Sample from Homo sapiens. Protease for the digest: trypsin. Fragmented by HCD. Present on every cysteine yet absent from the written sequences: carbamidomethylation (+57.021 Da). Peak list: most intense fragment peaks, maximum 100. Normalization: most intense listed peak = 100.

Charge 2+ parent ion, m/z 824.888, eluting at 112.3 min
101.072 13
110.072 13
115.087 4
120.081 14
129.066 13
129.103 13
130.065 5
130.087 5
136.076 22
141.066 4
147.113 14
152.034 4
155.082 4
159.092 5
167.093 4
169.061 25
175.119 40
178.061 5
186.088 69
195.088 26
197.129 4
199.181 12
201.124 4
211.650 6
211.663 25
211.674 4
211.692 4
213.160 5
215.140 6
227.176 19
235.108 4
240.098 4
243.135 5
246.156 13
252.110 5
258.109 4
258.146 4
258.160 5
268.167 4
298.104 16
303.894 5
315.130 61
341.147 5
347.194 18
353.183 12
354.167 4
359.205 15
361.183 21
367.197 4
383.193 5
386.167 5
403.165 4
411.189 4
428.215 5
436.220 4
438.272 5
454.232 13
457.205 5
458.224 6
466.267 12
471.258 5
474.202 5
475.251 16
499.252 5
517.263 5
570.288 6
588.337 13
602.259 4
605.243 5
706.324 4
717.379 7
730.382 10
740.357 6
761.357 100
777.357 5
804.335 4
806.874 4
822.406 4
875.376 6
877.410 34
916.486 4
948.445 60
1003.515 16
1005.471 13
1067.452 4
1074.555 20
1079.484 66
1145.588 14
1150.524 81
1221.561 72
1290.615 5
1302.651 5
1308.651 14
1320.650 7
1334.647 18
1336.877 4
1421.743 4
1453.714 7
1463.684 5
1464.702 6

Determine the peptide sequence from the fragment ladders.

At charge 2+, a precursor m/z of 824.888 gives a neutral mass of 1647.761 Da.

The y ions, taken from the C-terminus, build up from water plus a proton (19.018):
y1 147.113: +128.095 = K
y3 347.194: +200.081 = a gap consistent with A + E
y4 475.251: +128.057 = Q
y5 588.337: +113.086 = L/I
y6 717.379: +129.042 = E
y7 877.410: +160.031 = C(+57.02)
y8 948.445: +71.035 = A
y9 1079.484: +131.039 = M
y10 1150.524: +71.040 = A
y11 1221.561: +71.037 = A
y12 1334.647: +113.086 = L/I
y13 1463.684: +129.037 = E
Subtracting the last y ion from MH+: 185.08 = a gap consistent with A + N, or G + Q

b series, read from the N-terminus, beginning at a proton (1.007):
b2 186.088: +185.081 = a gap consistent with A + N, or G + Q
b3 315.130: +129.042 = E
b4 428.215: +113.085 = L/I
b5 499.252: +71.037 = A
b6 570.288: +71.036 = A

Combined: {185.081}ELAAMACELQ{200.081}K. These steps give only the mass of each gap. L = Leu or Ile.

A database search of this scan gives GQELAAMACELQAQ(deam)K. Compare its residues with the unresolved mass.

185.081 = GQ (calculated 185.080)
200.081 = AQ(deam) (calculated 200.080)
Calculated mass 1647.760 Da; observed 1647.761 Da.

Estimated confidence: 0.99
Ion assignments: immonium Q = 101.072; y1-H2O = 129.103; y1-NH3 = 130.087; y1 = 147.113; b2-NH3 = 169.061; b2 = 186.088; int(EL-CO) = 215.140; int(QE-H2O) = 240.098; int(EL) = 243.135; int(QE) = 258.109; y2-H2O = 258.146; b3-NH3 = 298.104; b3 = 315.130; y3 = 347.194; int(CEL) = 403.165; b4-NH3 = 411.189; b4 = 428.215; y4-NH3 = 458.224; a5 = 471.258; int(ACEL) = 474.202; y4 = 475.251; b5 = 499.252; b6 = 570.288; y5 = 588.337; y6 = 717.379; y7 = 877.410; y8 = 948.445; y9 = 1079.484; y10 = 1150.524; y11 = 1221.561; y12 = 1334.647; y13 = 1463.684